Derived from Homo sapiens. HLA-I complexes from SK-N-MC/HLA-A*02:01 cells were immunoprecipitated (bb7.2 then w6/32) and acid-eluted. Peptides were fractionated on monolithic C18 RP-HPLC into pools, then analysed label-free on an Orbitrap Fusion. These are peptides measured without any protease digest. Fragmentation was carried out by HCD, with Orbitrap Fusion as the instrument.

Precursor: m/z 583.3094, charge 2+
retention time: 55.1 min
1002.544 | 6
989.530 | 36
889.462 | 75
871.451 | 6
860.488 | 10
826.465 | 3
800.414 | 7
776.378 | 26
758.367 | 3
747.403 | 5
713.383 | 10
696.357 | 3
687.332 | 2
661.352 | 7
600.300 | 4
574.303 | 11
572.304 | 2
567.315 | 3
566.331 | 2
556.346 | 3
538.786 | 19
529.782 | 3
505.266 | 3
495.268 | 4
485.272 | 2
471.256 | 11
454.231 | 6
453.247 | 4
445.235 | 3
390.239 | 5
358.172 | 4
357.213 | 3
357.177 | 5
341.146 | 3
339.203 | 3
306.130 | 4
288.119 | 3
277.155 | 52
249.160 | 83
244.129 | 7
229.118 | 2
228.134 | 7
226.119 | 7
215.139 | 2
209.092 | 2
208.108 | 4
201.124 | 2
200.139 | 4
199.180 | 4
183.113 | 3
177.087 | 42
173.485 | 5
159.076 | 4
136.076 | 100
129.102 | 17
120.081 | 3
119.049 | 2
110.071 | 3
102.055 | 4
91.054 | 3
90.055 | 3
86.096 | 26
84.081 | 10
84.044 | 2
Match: YLIDKNLESA
Probability correct: 99%
Mods: none
Chemical formula: C52H84N12O18
Mass error: +1.4 ppm
Matched intensity: 85%
Bond coverage: 8 of 9
Measured neutral mass: 1164.604 Da
Order not shown by the fragments: K5-N6
Labelled peaks:
136.076  imm. Y
249.160  a2
889.462  y8
277.155  b2
177.087  y2
989.530  b8
86.096  imm. L/I
776.378  y7
538.786  b9++
574.303  precursor-H2O++
471.256  internal-IDKN
84.081  imm. K-NH3
860.488  b7
244.129  internal-DK
661.352  y6
228.134  internal-NL
871.451  y8-H2O
1002.544  y9
390.239  b3
357.177  internal-NLE
747.403  b6
495.268  b8++
306.130  y3
102.055  imm. E
159.076  y2-H2O
200.139  internal-NL-CO
358.172  internal-DKN
357.213  internal-IDK
758.367  y7-H2O
90.055  y1
529.782  b9-H2O++
288.119  y3-H2O
445.235  y8++
505.266  b4
485.272  internal-KNLE
84.044  imm. E-H2O
229.118  internal-ID
201.124  internal-ID-CO